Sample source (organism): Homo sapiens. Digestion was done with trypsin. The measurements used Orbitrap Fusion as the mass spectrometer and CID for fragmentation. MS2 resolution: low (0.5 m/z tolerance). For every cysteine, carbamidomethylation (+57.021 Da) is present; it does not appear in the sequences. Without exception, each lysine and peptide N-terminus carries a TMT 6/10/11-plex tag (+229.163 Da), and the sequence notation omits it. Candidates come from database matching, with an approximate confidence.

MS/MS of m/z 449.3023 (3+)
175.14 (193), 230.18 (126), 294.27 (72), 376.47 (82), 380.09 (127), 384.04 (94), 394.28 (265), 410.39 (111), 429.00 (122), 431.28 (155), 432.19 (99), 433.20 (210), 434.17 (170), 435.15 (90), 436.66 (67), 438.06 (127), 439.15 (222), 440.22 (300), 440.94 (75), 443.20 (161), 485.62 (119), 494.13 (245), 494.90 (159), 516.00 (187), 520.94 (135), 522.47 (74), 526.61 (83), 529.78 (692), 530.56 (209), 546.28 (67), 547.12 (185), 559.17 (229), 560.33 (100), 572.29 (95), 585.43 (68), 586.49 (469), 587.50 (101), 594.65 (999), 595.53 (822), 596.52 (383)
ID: KSLLSALR
Conf.: 95%
Close rivals: none found
Mass error: -0.6 ppm; Share of listed intensity explained: 20%; Bonds covered: 4 of 7; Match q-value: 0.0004; Organism: Homo sapiens; Neutral mass: 1344.885 Da; Stretches of unproven order: S2-L3, L4-A6
Assigned peaks: y1 (175.14) | b1++ (294.27) | b3++ (394.28) | b6++ (529.78) | b7++ (586.49)